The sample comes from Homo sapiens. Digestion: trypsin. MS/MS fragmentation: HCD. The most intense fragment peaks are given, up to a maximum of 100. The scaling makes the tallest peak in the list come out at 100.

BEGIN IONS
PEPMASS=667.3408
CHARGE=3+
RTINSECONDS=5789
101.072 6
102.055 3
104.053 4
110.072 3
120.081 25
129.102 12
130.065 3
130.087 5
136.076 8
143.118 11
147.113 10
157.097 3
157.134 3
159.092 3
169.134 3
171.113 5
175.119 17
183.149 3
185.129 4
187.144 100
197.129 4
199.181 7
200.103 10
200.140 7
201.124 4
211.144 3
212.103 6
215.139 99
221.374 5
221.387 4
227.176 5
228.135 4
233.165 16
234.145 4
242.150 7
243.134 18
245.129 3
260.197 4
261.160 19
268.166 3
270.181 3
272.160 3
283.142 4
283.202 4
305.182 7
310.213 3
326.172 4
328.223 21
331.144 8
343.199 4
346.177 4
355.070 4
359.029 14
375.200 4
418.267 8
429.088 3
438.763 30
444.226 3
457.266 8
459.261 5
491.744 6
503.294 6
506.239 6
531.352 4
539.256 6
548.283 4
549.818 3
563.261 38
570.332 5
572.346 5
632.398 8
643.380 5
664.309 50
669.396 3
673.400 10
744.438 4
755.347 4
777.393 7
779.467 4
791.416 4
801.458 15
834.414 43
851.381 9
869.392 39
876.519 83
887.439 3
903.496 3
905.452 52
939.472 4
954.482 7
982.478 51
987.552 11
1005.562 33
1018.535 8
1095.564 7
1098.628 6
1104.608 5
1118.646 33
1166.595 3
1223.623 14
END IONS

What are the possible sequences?
- [Carbamyl]-GVMISHSNIIAGITGMAER - 99%

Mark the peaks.
175.119 → y1
375.200 → y3
506.239 → y4
563.261 → y5
664.309 → y6
777.393 → y7
834.414 → y8
905.452 → y9
1018.535 → y10
200.103 → b2
331.144 → b3
444.226 → b4
755.347 → b7
869.392 → b8
982.478 → b9
491.744 → b9²⁺
1095.564 → b10
548.283 → b10²⁺
1166.595 → b11
1223.623 → b12
887.439 → y9-H2O
851.381 → b8-H2O
954.482 → a9
242.150 → IAG internal
272.160 → GIT internal
343.199 → AGIT internal
102.055 → Imm-E
104.053 → Imm-M
110.072 → Imm-H

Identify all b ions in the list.
b2, b3, b4, b7, b8, b9, b10, b11 and b12.